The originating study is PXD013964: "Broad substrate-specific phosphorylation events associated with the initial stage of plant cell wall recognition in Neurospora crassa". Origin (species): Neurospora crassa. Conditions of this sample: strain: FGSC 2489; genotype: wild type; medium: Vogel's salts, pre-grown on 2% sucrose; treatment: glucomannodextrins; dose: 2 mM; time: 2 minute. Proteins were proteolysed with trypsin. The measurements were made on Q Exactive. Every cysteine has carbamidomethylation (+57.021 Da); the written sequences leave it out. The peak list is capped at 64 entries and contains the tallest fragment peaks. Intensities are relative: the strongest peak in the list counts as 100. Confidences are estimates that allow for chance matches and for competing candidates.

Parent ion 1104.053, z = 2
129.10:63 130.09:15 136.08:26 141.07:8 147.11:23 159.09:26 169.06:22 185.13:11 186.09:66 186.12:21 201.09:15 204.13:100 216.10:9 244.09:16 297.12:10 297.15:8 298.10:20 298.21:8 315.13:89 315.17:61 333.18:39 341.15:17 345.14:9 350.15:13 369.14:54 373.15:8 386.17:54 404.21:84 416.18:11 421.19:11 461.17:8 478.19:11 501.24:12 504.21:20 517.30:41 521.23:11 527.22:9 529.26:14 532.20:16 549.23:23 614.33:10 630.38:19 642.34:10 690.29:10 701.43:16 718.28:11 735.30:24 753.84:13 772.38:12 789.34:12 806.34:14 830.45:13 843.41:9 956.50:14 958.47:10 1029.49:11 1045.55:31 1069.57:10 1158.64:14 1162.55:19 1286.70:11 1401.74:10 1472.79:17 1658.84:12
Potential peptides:
1. ANEAYWADKISQEALLAEGK [very strong, 98%]
PTMs: none | Backbone bonds with an ion: 16 of 19 | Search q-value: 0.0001 | Species: Neurospora crassa | Precursor neutral mass: 2206.091 Da
Fragment annotation: 129.10 is y1-H2O, 130.09 is y1-NH3, 136.08 is imm(Y), 147.11 is y1, 159.09 is imm(W), 169.06 is b2-NH3, 185.13 is internal-AL, 186.09 is b2, 186.12 is y2-H2O, 201.09 is internal-EA, 204.13 is y2, 216.10 is internal-SQ, 244.09 is internal-NE, 297.12 is b3-H2O, 298.10 is b3-NH3, 298.21 is internal-ALL, 315.13 is b3, 315.17 is y3-H2O, 333.18 is y3, 345.14 is internal-SQE, 350.15 is internal-YW, 369.14 is b4-NH3, 373.15 is internal-WAD, 386.17 is b4, 404.21 is y4, 416.18 is internal-SQEA, 421.19 is internal-AYW, 478.19 is internal-NEAY, 501.24 is internal-WADK, 517.30 is y5, 521.23 is a5, 532.20 is b5-NH3, 549.23 is b5, 630.38 is y6, 718.28 is b6-NH3, 735.30 is b6, 753.84 is b13^2, 806.34 is b7, 830.45 is y8, 1045.55 is y10, 1158.64 is y11, 1162.55 is b10, 1401.74 is y13, 1472.79 is y14